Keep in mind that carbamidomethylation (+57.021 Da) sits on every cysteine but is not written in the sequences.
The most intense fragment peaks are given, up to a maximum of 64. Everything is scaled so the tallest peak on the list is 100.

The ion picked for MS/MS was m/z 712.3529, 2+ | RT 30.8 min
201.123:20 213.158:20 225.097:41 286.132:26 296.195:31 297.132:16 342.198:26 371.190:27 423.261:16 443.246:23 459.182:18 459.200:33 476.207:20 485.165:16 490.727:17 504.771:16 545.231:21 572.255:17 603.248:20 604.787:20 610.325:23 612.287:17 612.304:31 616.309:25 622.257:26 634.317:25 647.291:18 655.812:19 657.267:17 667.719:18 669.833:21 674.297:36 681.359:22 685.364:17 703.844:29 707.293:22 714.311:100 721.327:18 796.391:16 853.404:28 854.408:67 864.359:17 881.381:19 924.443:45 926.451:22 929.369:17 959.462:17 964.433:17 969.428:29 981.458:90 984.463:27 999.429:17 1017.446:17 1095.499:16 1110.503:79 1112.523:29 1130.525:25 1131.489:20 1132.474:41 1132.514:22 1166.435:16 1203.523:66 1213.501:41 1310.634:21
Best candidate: ISLEQNESQTFK
Confidence: secure
Mods: none
Elemental formula: C61H98N16O23
Calculated mass: 1422.6991 Da
Share of listed intensity explained: 32%
Bonds covered: 8 of 11
Species: Homo sapiens
Measured neutral mass: 1422.691 Da
Order not fixed by the main ion series: S8-T10, F11-K12
Peaks accounted for:
201.123  b2
296.195  b3-H2O
371.190  int(LEQ)
443.246  b4
459.182  int(QNES)
610.325  y5
612.304  y10++
647.291  y11-NH3++
655.812  y11++
685.364  b6
703.844  p-NH3++
796.391  b7-H2O
853.404  y7
964.433  y8-NH3
981.458  y8
1110.503  y9
1112.523  b10-H2O
1130.525  b10
1310.634  y11

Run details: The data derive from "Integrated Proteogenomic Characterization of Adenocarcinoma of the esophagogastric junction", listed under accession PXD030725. The specimen is from Homo sapiens. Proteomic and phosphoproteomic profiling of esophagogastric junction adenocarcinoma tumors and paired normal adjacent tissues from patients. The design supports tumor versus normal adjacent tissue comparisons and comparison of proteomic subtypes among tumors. Sample conditions: material: esophagogastric junction tissue. The digesting enzyme was trypsin. Acquisition instrument: autoflex.